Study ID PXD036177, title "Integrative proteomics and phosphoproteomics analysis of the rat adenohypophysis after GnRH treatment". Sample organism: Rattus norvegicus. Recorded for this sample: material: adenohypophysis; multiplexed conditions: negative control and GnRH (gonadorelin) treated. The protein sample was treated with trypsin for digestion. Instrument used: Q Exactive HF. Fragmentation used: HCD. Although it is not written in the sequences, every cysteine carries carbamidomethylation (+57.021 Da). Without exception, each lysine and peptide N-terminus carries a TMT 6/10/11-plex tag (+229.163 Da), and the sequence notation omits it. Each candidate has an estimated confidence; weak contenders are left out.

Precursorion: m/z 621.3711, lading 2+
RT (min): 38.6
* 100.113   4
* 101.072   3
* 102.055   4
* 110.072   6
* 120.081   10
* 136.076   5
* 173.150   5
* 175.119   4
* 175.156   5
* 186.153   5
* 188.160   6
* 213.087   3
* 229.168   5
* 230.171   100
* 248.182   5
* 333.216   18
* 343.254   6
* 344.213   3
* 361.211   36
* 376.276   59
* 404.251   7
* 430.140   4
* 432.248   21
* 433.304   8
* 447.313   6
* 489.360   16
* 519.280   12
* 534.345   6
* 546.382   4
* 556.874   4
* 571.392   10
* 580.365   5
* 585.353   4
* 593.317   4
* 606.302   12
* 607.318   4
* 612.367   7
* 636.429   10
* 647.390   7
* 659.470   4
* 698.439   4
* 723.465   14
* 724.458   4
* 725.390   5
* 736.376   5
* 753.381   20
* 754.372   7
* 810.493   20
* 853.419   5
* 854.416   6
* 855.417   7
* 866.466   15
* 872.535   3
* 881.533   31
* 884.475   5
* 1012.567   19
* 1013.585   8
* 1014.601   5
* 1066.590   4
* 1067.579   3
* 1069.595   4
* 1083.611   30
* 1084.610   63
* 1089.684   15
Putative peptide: MASSFLK 0.99
Modified residues: only the fixed ones | Theoretical neutral mass: 1240.7255 Da | Mass error: +1.7 ppm | Explained intensity: 53% | Cleavages seen: 6 of 6 | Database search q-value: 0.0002 | Protein: Carboxylesterase 1C (Ces1c, P10959) | Species: Rattus norvegicus | Stretches of unproven order: none
Assignments: 376.276 [y1], 489.360 [y2], 636.429 [y3], 723.465 [y4], 810.493 [y5], 881.533 [y6], 361.211 [b1], 432.248 [b2], 519.280 [b3], 753.381 [b5], 866.466 [b6], 333.216 [a1], 404.251 [a2], 725.390 [a5], 612.367 [precursor-H2O++], 120.081 [F immonium], 230.171 [tag ion]